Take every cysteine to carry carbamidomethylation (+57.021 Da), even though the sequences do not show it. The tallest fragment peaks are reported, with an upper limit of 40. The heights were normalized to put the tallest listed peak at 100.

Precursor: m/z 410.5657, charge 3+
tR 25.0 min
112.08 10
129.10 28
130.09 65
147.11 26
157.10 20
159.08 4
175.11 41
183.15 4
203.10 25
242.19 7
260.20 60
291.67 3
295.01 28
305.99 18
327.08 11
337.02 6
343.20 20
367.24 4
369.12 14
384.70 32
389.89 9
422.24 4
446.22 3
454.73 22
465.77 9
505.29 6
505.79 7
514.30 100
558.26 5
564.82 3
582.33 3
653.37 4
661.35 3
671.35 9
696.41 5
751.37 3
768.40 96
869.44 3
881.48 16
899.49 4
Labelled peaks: 147.11 = y1, 260.20 = y2, 661.35 = y6, 465.77 = y8²⁺, 514.30 = y9²⁺, 343.20 = y9³⁺, 564.82 = y10²⁺, 203.10 = b2, 129.10 = y1-H2O, 130.09 = y1-NH3, 242.19 = y2-H2O, 505.29 = y9-H2O²⁺, 505.79 = y9-NH3²⁺, 175.11 = a2, 367.24 = int PIR, 582.33 = int PIRSQ, 653.37 = int PIRSQA
Proposed sequence: TTPIRSQADLK
P(correct): 99%
Molecular formula: C52H92N16O18; Theoretical neutral mass: 1228.6776 Da; Backbone bonds with an ion: 6 of 10; Source protein: ATPase MORC2 (MORC2, Q9Y6X9); Residues: 581-591; Organism: Homo sapiens; Order not fixed by the main ion series: I4-R5, S6-D9

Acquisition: The sample originates from Homo sapiens. The sample was digested using trypsin. Which fragmentation method? HCD.